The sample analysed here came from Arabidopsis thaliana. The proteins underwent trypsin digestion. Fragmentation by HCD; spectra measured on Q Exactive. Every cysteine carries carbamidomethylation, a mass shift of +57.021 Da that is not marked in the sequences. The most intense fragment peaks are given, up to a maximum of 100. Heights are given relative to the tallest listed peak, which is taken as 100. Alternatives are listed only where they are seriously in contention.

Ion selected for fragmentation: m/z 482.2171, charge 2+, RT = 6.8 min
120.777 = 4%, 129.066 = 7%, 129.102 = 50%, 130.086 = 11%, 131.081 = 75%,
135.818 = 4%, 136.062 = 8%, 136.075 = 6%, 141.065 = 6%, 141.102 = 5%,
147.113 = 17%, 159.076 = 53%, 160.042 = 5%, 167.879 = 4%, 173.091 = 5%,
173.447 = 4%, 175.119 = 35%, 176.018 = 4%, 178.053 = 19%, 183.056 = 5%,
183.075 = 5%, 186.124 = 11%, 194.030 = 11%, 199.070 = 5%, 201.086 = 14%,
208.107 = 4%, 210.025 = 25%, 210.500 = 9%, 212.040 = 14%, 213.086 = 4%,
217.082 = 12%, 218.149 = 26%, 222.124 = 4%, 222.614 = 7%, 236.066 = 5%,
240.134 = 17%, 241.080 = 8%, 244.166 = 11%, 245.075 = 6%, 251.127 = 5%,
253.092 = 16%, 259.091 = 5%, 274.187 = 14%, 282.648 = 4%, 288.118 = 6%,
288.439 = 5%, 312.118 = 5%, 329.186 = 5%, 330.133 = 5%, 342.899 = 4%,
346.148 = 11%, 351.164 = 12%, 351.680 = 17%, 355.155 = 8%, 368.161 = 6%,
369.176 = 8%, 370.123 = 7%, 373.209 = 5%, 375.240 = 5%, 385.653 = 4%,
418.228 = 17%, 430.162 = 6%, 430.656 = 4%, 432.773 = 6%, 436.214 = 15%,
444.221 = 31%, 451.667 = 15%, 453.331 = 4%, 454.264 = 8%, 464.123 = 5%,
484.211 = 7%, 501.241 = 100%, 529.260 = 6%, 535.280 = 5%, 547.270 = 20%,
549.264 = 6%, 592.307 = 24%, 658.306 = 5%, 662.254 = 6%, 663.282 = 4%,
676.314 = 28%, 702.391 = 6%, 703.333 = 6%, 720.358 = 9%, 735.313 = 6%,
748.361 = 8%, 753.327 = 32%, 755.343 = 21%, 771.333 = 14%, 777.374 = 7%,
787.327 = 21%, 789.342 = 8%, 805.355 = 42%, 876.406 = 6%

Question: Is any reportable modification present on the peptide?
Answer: No modifications to list.

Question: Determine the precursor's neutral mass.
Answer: A neutral mass of 962.420 Da follows from (m/z − 1.00728) × 2.

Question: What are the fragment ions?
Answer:
y1 +K: 147.11
y2 +A: 218.15
y4 +AE: 418.23
y5 +E: 547.27
y6 +E: 676.31
y7 +E: 805.36
b2 +SA: 159.08
b3 +E: 288.12
y1-18: 129.10
y1-17: 130.09
y5-18: 529.26
y6-18: 658.31
b2-18: 141.07
a2: 131.08

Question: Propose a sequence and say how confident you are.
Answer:
1) SAEEEAEAK: 0.99

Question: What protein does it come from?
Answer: CRS1 / YhbY (CRM) domain-containing protein (EMB1865, Q9LS51), residues 113 to 121 (not unique: other genes encoding it, 2).